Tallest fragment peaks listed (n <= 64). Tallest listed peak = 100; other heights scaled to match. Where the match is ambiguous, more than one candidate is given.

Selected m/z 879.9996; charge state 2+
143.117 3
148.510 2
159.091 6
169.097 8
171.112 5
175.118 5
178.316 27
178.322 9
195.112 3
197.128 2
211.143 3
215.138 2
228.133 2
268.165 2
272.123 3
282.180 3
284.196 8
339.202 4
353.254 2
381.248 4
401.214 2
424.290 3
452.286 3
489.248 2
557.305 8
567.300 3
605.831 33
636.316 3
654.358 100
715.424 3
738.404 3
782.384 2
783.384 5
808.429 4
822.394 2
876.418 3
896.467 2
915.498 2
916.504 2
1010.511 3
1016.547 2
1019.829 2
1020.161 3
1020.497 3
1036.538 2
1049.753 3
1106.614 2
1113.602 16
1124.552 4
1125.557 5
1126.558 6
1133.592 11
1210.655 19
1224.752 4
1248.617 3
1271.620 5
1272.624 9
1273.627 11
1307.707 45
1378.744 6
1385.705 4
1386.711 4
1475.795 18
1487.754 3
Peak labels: y1 +R (175.118), y6 (715.424), y8 +AE (915.498), y9 +T (1016.547), y10 +P (1113.602), y10^2 (557.305), y11 +P (1210.655), y11^2 (605.831), y12 +P (1307.707), y12^2 (654.358), y13 +A (1378.744), y14 +P (1475.795), y14^2 (738.404), b2 +GL (171.112), b3 +L (284.196), b4 +P (381.248), b5 +A (452.286), a2 (143.117), a4 (353.254), a5 (424.290), int. PA (169.097), int. PP (195.112), int. LP (211.143), int. AEA (272.123), int. LPA (282.180), Imm-W (159.091), y8 iso1 (916.504)
Suggested sequence: GLLPAPPPTAEALAVWR - 0.99
Mods: none
Molecular formula: C83H131N21O21
Calculated monoisotopic mass: 1757.9828 Da
Error: +1.0 ppm
Matched intensity: 66%
Bond coverage: 10 of 16
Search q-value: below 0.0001
Order not shown by the fragments: G1-L2, A10-E11, A12-W16

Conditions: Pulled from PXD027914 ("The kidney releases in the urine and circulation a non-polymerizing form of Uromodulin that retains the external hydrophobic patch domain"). Sample details: organism: Homo sapiens; method: Orbitrap Fusion Lumos, trypsin digest, EThcD. Digested with trypsin. Spectra were acquired by HCD fragmentation.